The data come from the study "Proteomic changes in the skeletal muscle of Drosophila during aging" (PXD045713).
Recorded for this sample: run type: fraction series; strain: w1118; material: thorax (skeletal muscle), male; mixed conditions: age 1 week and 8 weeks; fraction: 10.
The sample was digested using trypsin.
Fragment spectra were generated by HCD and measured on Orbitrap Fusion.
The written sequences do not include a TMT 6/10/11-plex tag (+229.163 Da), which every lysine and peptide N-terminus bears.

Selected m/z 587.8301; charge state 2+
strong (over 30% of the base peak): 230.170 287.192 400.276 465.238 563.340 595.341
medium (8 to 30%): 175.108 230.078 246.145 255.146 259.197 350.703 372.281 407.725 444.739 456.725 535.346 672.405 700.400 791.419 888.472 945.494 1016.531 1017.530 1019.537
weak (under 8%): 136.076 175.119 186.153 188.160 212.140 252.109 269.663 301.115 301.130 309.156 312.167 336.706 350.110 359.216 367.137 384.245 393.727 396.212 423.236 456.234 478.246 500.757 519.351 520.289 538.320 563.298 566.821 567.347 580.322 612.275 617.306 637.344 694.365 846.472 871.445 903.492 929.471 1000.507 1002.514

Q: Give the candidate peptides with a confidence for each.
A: GPPGGPPGGPR
Estimated confidence: 99%

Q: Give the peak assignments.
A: y1 175.12, cleaved tag 230.17, y2-17 255.15, a1 259.20, b1 287.19, PPGG internal 309.16, y3-17 312.17, b2 384.25, y9^2 396.21, y10^2 444.74, b4 538.32, y6-17 563.30, a5 567.35, y6 580.32, b5 595.34, y7 637.34, y8 694.37, y9 791.42, b8 846.47, y10-17 871.45, y10 888.47, b9 903.49

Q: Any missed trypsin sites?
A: No.